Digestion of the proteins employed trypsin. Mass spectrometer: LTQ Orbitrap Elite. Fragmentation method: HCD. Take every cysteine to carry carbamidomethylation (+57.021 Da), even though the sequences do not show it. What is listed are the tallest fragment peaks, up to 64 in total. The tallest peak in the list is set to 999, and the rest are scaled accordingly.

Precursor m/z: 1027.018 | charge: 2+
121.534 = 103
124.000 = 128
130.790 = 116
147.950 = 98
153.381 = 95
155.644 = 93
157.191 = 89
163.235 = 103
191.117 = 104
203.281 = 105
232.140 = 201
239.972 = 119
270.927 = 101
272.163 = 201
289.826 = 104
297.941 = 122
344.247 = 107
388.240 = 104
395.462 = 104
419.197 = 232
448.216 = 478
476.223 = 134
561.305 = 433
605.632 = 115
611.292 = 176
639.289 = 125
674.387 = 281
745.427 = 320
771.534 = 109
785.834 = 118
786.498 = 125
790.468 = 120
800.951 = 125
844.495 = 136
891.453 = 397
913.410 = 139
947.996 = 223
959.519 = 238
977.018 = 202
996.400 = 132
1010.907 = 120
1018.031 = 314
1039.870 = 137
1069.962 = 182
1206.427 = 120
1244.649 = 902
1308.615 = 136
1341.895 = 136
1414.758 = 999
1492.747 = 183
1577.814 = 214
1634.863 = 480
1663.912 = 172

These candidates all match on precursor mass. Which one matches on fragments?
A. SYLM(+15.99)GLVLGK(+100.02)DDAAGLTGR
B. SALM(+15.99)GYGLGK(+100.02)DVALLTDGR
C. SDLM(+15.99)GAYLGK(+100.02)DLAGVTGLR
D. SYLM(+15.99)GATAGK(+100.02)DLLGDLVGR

B, sequence SALM(+15.99)GYGLGK(+100.02)DVALLTDGR.

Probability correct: 0.90
Explained peaks: 232.14 (y2), 272.16 (b3), 419.20 (b4), 448.22 (y4), 476.22 (b5), 561.31 (y5), 611.29 (a6), 639.29 (b6), 674.39 (y6), 745.43 (y7), 844.50 (y8), 891.45 (y16^2+), 948.00 (y17^2+), 959.52 (y9), 1018.03 (prec-H2O^2+), 1244.65 (y11), 1308.62 (b12), 1414.76 (y13), 1492.75 (b14), 1577.81 (y14), 1634.86 (y15)